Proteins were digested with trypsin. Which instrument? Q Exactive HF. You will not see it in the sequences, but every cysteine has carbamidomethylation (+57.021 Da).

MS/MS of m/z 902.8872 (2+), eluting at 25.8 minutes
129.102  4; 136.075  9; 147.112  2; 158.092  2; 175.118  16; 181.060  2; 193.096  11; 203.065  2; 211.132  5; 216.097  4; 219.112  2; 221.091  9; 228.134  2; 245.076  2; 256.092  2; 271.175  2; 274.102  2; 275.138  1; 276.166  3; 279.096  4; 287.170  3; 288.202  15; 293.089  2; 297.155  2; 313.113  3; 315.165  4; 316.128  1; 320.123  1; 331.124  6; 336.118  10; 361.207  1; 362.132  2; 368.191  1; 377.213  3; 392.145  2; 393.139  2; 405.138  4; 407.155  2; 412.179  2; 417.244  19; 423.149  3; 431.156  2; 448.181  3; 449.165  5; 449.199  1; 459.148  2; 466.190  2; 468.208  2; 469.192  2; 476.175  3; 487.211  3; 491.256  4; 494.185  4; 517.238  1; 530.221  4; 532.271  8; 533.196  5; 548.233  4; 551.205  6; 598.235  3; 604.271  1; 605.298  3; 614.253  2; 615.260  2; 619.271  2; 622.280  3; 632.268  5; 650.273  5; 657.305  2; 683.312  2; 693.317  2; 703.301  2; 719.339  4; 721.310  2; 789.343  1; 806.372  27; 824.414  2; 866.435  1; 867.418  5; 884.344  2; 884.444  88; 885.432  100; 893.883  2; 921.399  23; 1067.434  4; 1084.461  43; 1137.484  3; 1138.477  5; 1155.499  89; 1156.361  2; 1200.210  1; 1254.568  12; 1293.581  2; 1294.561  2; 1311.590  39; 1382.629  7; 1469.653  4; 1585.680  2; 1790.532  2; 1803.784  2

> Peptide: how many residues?
It has 17 residues.

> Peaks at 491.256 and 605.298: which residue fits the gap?
They sit 114.042 apart, and that matches asparagine (N) (residue mass 114.043).

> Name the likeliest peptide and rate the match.
GYDSAGVAYDSNNNTTR
P(correct): 0.99

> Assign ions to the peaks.
175.118 -> y1, 276.166 -> y2, 377.213 -> y3, 491.256 -> y4, 605.298 -> y5, 719.339 -> y6, 806.372 -> y7, 921.399 -> y8, 1084.461 -> y9, 1155.499 -> y10, 1254.568 -> y11, 1311.590 -> y12, 1382.629 -> y13, 1469.653 -> y14, 221.091 -> b2, 336.118 -> b3, 423.149 -> b4, 494.185 -> b5, 551.205 -> b6, 650.273 -> b7, 721.310 -> b8, 158.092 -> y1-NH3, 789.343 -> y7-NH3, 1067.434 -> y9-NH3, 1137.484 -> y10-H2O, 1138.477 -> y10-NH3, 619.271 -> y11-NH3 2+, 1293.581 -> y12-H2O, 1294.561 -> y12-NH3, 405.138 -> b4-H2O, 476.175 -> b5-H2O, 533.196 -> b6-H2O, 632.268 -> b7-H2O, 703.301 -> b8-H2O, 193.096 -> a2, 466.190 -> a5, 622.280 -> a7, 693.317 -> a8, 893.883 -> prec-H2O 2+, 203.065 -> internal DS, 216.097 -> internal NT, 228.134 -> internal AGV, 256.092 -> internal DSA-H2O, 274.102 -> internal DSA, 279.096 -> internal YD, 315.165 -> internal SAGV, 331.124 -> internal DSAG, 449.199 -> internal VAYD, 136.075 -> imm Y

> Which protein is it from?
glutamine--fructose-6-phosphate transaminase (isomerizing) (LOC116298194, A0A6P8IAX9, Actinia tenebrosa), residues 34 to 50.